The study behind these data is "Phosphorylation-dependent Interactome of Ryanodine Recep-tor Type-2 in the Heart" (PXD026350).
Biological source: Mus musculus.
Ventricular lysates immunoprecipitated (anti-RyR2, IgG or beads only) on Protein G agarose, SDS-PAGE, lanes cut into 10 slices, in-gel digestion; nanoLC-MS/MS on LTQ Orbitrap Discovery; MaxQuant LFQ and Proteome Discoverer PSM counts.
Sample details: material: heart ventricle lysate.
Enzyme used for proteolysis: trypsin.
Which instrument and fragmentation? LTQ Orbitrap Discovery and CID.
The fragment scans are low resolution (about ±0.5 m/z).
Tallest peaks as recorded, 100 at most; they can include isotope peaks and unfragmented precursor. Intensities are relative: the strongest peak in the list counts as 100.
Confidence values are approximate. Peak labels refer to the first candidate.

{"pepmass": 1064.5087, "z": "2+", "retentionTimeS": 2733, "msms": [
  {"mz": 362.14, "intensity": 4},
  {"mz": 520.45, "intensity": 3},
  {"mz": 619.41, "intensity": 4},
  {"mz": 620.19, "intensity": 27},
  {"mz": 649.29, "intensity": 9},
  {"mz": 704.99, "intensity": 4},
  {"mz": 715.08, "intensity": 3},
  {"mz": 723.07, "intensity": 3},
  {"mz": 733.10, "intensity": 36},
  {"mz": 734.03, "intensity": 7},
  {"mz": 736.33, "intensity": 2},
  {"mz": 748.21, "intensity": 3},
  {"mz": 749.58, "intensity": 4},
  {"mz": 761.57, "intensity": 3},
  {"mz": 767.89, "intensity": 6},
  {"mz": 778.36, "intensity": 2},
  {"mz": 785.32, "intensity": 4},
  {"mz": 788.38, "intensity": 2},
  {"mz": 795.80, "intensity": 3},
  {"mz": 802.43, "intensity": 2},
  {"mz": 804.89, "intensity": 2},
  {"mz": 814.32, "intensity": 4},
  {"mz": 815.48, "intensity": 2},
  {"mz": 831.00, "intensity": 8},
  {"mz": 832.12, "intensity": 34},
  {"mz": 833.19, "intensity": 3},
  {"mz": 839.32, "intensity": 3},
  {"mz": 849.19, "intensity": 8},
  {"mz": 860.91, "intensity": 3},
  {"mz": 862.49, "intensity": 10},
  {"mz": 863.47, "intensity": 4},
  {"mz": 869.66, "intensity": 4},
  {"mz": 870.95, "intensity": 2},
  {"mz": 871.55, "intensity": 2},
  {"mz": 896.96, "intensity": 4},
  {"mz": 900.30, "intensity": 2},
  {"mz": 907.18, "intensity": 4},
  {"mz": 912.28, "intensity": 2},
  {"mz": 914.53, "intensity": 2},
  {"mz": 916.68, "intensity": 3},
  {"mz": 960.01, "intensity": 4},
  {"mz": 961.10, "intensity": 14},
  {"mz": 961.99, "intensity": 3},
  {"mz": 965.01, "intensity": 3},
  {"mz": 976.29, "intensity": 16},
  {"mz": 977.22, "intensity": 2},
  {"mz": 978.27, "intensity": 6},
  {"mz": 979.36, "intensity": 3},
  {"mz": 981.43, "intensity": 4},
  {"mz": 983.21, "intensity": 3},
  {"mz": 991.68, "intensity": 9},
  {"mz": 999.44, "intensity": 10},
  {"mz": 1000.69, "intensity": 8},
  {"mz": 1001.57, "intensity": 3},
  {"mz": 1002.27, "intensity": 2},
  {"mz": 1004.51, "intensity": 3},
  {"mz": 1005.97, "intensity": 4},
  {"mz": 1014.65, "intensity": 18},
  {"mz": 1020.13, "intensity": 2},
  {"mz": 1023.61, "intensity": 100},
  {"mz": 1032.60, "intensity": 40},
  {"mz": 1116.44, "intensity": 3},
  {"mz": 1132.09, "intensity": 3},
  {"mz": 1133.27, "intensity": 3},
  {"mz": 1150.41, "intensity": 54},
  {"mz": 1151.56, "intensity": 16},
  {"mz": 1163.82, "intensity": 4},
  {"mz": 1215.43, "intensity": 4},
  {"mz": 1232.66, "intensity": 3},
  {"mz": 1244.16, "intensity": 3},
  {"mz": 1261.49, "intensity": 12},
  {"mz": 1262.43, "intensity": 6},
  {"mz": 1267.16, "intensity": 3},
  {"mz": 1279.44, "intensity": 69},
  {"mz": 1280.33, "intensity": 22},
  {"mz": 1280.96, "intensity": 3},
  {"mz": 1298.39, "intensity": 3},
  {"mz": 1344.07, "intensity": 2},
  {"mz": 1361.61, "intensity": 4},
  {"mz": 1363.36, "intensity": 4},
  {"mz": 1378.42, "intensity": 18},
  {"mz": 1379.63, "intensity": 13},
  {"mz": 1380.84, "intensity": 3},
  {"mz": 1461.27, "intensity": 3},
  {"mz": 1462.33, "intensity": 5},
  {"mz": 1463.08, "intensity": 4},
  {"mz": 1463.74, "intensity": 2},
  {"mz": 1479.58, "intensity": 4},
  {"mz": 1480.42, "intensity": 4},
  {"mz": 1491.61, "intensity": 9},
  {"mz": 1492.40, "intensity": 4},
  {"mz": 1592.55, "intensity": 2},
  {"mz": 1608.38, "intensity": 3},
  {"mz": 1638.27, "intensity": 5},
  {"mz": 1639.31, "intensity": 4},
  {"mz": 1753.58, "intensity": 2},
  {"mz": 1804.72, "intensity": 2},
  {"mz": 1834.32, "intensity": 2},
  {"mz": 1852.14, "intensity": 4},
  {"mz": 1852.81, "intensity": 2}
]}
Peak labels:
- b5-NH3, 620.19
- y5, 649.29
- b6-NH3, 733.10
- b6-NH3 isotope, 734.03
- y6, 748.21
- b7-NH3, 832.12
- b7-NH3 isotope, 833.19
- b7, 849.19
- y7, 862.49
- y7 isotope, 863.47
- b8-NH3, 961.10
- b8-NH3 isotope, 961.99
- y8, 976.29
- y8 isotope, 977.22
- b8, 978.27
- b8 isotope, 979.36
- y10, 1150.41
- y10 isotope, 1151.56
- y11-H2O, 1261.49
- y11, 1279.44
- y11 isotope, 1280.33
- b12-NH3, 1363.36
- y12, 1378.42
- b13, 1479.58
- b13 isotope, 1480.42
- y13, 1491.61
Best hit: QM[Dioxidation]VDMLVESSNNVEM[Oxidation]ILK
Estimated confidence: likely
Lower-ranked matches: QMVDM[Dioxidation]LVESSNNVEM[Oxidation]ILK [long shot]
Same sequence; the site is what is uncertain.
Protein match: Ryanodine receptor 2 (Ryr2, E9Q401) | Residues: 3997-4014 | Species: Mus musculus